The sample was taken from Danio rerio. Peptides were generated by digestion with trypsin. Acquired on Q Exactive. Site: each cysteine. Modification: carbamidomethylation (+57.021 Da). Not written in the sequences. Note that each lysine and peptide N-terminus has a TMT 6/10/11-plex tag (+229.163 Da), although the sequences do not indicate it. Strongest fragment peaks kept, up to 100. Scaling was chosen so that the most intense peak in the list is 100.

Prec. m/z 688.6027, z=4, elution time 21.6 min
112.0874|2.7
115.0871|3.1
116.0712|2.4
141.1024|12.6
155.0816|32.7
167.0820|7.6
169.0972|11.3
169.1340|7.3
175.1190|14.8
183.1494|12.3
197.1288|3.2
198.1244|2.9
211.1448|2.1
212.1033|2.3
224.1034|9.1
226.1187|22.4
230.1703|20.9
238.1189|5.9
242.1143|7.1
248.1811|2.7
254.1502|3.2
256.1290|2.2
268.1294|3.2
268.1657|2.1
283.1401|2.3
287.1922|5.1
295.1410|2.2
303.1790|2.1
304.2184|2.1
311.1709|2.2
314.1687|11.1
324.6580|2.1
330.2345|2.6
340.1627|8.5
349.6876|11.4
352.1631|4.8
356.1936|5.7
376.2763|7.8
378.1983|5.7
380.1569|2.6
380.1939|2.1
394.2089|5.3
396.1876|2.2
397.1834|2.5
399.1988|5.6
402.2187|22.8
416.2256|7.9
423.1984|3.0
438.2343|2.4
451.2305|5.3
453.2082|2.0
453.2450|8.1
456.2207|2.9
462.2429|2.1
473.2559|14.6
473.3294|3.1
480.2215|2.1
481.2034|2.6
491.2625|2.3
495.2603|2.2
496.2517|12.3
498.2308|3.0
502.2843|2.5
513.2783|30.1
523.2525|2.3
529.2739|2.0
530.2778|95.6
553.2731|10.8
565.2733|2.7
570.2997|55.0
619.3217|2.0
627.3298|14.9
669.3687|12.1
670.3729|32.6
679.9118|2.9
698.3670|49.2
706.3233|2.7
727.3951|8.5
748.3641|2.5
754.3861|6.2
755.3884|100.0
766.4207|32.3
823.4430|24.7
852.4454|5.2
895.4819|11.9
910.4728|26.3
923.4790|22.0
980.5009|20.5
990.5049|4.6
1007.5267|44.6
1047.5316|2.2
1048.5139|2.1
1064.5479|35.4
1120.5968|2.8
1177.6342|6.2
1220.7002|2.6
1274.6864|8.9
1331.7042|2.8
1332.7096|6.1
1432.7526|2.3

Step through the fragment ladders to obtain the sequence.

The precursor ion (m/z 688.6027, charge 4+) has a neutral mass of 2750.382 Da.

Stepping through the y ions from the C-terminus, beginning from water plus a proton (19.018):
y1 175.1190: +156.1012 = R
y 303.1790: +128.0600 = perhaps Q, or A + G (order unknown)
y 416.2256: +113.0466 = P(+15.99)
y 513.2783: +97.0527 = P
y 570.2997: +57.0214 = G
y 669.3687: +99.0690 = V
y 766.4207: +97.0520 = P
y 823.4430: +57.0223 = G
y 910.4728: +87.0298 = S
y 1007.5267: +97.0539 = P
y 1064.5479: +57.0212 = G
y 1177.6342: +113.0863 = L/I
y 1274.6864: +97.0522 = P
y 1331.7042: +57.0178 = G
y 1432.7526: +101.0484 = T
From the end of the y ladder to the whole peptide (MH+): 1318.64 = residues not identified by this step

b ions: N-terminus first, starting mass one proton (1.007):
b1 287.1922: +286.1849 = G with the terminal +229.16
b2 402.2187: +115.0265 = D
b3 473.2559: +71.0372 = A
b4 530.2778: +57.0219 = G
b5 627.3298: +97.0520 = P
b6 698.3670: +71.0372 = A
b7 755.3884: +57.0214 = G
b8 852.4454: +97.0570 = P
b9 923.4790: +71.0336 = A
b10 980.5009: +57.0219 = G

From b 980.5009, y 1432.7526 and the neutral mass: 339.14 = residues not identified by this step

Reading, N- to C-terminus: GDAGPAGPAG(339.14 Da)TGPLGPSGPVGPP[Oxidation](128.0600 Da)R (unresolved stretches are given as masses). Read L as L or I.

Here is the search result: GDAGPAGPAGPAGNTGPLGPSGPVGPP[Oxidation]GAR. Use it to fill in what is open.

The gap of 339.14 is PAGN, calculated 339.154.
The gap of 128.0600 is GA, calculated 128.059.
Peptide mass: 2750.394 Da (calculated).

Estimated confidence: 0.90
Explained peaks: {"175.12": "y1", "303.18": "y3", "416.23": "y4", "513.28": "y5", "570.30": "y6", "669.37": "y7", "766.42": "y8", "823.44": "y9", "910.47": "y10", "1007.53": "y11", "1064.55": "y12", "1177.63": "y13", "1274.69": "y14", "1331.70": "y15", "1432.75": "y16", "287.19": "b1", "402.22": "b2", "473.26": "b3", "530.28": "b4", "627.33": "b5", "698.37": "b6", "755.39": "b7", "852.45": "b8", "923.48": "b9", "980.50": "b10", "399.20": "y4-NH3", "496.25": "y5-NH3", "553.27": "y6-NH3", "990.50": "y11-NH3", "495.26": "y11-H2O(2+)", "1047.53": "y12-NH3", "502.28": "a4", "670.37": "a6", "727.40": "a7", "895.48": "a9", "141.10": "internal PA-CO", "155.08": "internal GP", "169.10": "internal PA", "169.13": "internal PV-CO", "183.15": "internal PL-CO", "197.13": "internal PV", "211.14": "internal PL", "224.10": "internal GPS-H2O", "226.12": "internal AGP", "238.12": "internal TGP-H2O", "242.11": "internal GPS", "254.15": "internal GPV", "256.13": "internal TGP", "268.13": "internal GPP[Oxidation]", "268.17": "internal GPL", "283.14": "internal GPAG", "311.17": "internal GPVG", "340.16": "internal PAGN", "394.21": "internal PAGPA", "438.23": "internal PSGPV", "451.23": "internal PAGPAG", "498.23": "internal PAGNTG", "112.09": "immonium R-NH3", "230.17": "whole tag"}